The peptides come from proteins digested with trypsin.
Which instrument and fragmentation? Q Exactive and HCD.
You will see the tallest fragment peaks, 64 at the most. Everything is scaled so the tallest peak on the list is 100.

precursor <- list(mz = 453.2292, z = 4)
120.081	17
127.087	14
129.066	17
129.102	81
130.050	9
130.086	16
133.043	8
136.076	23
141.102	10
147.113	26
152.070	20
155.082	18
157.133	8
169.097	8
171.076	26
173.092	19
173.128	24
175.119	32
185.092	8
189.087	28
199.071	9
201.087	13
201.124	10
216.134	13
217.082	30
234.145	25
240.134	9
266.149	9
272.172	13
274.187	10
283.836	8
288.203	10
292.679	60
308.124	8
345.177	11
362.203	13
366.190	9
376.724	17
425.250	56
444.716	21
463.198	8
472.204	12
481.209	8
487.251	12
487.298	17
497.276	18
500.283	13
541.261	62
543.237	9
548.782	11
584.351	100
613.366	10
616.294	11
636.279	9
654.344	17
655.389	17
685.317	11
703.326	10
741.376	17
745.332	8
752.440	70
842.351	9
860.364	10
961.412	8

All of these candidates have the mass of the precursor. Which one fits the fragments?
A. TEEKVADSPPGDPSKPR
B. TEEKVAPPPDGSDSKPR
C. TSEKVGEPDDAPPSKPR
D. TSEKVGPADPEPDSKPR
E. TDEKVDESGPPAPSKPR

Final answer: E, TDEKVDESGPPAPSKPR.

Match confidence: confident
Labelled peaks:
127.09: int. GP-CO
141.10: int. PA-CO
155.08: int. GP
169.10: int. PA
175.12: y1
185.09: int. PS
189.09: a2
199.07: b2-H2O
216.13: int. SK
217.08: b2
266.15: int. PPA
272.17: y2
283.84: y8³⁺
292.68: y5²⁺
376.72: y7²⁺
425.25: y8²⁺
472.20: b9-H2O²⁺
481.21: b9²⁺
487.30: y4
497.28: y10²⁺
584.35: y5
655.39: y6
752.44: y7
961.41: b9